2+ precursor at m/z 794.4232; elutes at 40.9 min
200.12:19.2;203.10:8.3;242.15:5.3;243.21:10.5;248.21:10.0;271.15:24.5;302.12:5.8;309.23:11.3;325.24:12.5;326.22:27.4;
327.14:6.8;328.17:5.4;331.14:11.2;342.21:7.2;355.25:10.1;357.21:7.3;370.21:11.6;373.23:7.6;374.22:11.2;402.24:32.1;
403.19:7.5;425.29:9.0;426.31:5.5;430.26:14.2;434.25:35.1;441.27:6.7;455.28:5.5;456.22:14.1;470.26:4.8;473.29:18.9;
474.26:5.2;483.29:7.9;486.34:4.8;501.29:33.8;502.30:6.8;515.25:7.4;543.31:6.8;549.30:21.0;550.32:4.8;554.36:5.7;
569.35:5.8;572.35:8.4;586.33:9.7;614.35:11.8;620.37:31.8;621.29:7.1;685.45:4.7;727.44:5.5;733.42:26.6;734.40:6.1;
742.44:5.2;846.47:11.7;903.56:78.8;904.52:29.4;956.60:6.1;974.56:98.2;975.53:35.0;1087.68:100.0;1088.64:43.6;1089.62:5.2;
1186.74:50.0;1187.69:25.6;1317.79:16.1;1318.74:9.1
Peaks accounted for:
| m/z | ion |
|---|---|
| 248.21 | y2 +TK |
| 434.25 | y4 +GE |
| 549.30 | y5 +D |
| 620.37 | y6 +A |
| 733.42 | y7 +I |
| 846.47 | y8 +L |
| 903.56 | y9 +G |
| 974.56 | y10 +A |
| 1087.68 | y11 +I |
| 1186.74 | y12 +V |
| 1317.79 | y13 +M |
| 200.12 | b3 +AGA |
| 271.15 | b4 +A |
| 402.24 | b5 +M |
| 501.29 | b6 +V |
| 614.35 | b7 +I |
| 685.45 | b8 +A |
| 742.44 | b9 +G |
| 956.60 | y10-H2O |
| 483.29 | b6-H2O |
| 243.21 | a4 |
| 374.22 | a5 |
| 473.29 | a6 |
| 586.33 | a7 |
| 403.19 | b5 isotope |
| 502.30 | b6 isotope |
| 550.32 | y5 isotope |
| 621.29 | y6 isotope |
| 734.40 | y7 isotope |
| 904.52 | y9 isotope |
| 975.53 | y10 isotope |
| 1088.64 | y11 isotope |
| 1187.69 | y12 isotope |
| 1318.74 | y13 isotope |
Putative IDs:
* AGAAMVIAGLIADGETK: confident
Modifications: none
Formula: C68H118N18O23S
Calculated monoisotopic mass: 1586.8338 Da
Precursor mass error: -1.2 ppm
Explained intensity: 77%
Observed mass: 1586.832 Da
Residues the ladder does not order: A1-A3, G14-E15, T16-K17

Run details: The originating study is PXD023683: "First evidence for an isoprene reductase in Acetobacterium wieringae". Sample details: organism: enrichment culture (Acetobacterium wieringae and Comamonas sp.); material: cells; medium: H2/bicarbonate minimal medium; treatment: no isoprene; time: 10 days. Proteins were digested with trypsin. For these measurements the instrument was Orbitrap Fusion Lumos and fragmentation was done by HCD. Fragment m/z values are accurate only to about 0.5.